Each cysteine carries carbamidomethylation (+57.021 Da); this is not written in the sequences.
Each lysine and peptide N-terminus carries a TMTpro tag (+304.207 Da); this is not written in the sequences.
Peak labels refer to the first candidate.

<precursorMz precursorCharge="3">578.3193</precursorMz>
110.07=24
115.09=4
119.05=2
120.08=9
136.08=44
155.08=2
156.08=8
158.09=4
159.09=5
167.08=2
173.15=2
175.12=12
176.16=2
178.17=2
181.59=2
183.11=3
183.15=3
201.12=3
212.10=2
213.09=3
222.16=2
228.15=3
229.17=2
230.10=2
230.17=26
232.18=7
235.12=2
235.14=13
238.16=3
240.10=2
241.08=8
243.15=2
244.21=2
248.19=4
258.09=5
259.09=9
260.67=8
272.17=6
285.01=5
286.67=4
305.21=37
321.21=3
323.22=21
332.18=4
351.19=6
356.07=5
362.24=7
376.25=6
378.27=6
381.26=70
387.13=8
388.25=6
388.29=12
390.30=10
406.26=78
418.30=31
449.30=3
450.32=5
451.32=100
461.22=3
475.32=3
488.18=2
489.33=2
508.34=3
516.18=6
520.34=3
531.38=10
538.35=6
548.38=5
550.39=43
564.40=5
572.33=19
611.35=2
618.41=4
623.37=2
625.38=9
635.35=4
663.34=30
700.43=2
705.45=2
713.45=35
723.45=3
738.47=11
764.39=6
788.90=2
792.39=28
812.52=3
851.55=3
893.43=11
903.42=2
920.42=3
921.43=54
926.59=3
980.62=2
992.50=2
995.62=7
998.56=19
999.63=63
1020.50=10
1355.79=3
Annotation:
- 451.32: y1+ +K
- 550.39: y2+ +V
- 713.45: y3+ +Y
- 812.52: y4+ +V
- 406.26: b1+ +T
- 663.34: b3+ +PC
- 792.39: b4+ +E
- 921.43: b5+ +E
- 1020.50: b6+ +V
- 903.42: b5-H2O+
- 378.27: a1+
- 475.32: a2+
- 635.35: a3+
- 764.39: a4+
- 893.43: a5+
- 992.50: a6+
- 387.13: PCE internal
- 516.18: PCEE internal
- 136.08: imm(Y)
- 305.21: tag ion
Top hit: TPCEEVYVK (confidence 99%)
Elemental formula: C65[13C]14H127N13[15N]4O23S; Monoisotopic mass: 1731.9363 Da; Bonds covered: 7 of 8; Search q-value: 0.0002; Species: Mus musculus

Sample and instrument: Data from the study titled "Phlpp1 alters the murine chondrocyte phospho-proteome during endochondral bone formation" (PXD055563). The biological material was derived from Mus musculus. Digest: trypsin. Measurements were performed with Orbitrap Fusion Lumos as the instrument.